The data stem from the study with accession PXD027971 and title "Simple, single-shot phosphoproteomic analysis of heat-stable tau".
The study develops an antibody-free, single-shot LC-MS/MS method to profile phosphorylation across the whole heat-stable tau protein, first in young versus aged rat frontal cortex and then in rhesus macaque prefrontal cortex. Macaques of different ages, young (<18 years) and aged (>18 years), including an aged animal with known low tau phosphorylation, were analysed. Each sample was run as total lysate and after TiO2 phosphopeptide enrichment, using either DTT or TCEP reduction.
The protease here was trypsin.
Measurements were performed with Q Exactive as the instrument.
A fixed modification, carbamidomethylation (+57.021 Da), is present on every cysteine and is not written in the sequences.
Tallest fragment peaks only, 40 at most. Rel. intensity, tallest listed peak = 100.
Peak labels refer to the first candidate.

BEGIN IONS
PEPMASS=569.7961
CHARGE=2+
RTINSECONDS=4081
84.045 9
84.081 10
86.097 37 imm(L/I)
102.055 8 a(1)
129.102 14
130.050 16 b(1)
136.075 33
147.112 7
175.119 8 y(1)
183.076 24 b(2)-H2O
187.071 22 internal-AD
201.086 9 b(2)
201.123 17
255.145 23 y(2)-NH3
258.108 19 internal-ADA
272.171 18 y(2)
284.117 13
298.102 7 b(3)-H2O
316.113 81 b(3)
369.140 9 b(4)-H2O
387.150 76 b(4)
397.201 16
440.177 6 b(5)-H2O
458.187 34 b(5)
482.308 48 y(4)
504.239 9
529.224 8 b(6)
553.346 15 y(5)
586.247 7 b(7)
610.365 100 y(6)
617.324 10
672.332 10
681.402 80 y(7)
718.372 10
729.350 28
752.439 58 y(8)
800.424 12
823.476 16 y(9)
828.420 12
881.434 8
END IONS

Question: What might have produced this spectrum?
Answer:
* [Acetyl]-SADAAAGAPLPR - 99%
Probable co-eluting peptide: LRTEGDGVYTLNNEK (3+, m/z 570.29): y(1) 147.112, y(4) 504.239, y(5) 617.324, b(6) 672.332, y(6) 718.372, b(7) 729.350, b(8) 828.420, y(7) 881.434